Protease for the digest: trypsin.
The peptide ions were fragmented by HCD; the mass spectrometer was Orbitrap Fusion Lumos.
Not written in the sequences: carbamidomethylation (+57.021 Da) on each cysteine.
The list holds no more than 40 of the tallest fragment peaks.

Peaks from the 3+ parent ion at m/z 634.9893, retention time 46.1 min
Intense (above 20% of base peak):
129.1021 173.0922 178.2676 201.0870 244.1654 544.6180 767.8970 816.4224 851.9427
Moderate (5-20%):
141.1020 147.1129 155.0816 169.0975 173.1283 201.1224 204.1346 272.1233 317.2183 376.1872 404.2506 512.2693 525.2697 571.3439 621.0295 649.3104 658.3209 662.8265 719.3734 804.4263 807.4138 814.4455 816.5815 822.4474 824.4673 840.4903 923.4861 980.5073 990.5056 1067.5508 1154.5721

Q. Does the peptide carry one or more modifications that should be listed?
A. No modifications to list.

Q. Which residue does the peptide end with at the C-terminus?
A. K (lysine).

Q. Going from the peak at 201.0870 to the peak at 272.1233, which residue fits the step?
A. The spacing of 71.0363 matches alanine (A), whose residue mass is 71.0371.

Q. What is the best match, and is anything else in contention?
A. AEAPPLQREDSGTFSLGK
Certainty: 99%
Lower-ranked matches: none close

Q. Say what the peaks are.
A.
mz,ion
147.1129,y1 +K
204.1346,y2 +G
317.2183,y3 +L
404.2506,y4 +S
662.8265,y12 2+
719.3734,y13 2+ +L
767.8970,y14 2+ +P
816.4224,y15 2+ +P
544.6180,y15 3+
851.9427,y16 2+ +A
201.0870,b2 +AE
272.1233,b3 +A
129.1021,y1-H2O
807.4138,y15-H2O 2+
173.0922,a2
141.1020,int. AP-CO
169.0975,int. AP
173.1283,int. SL-CO
201.1224,int. SL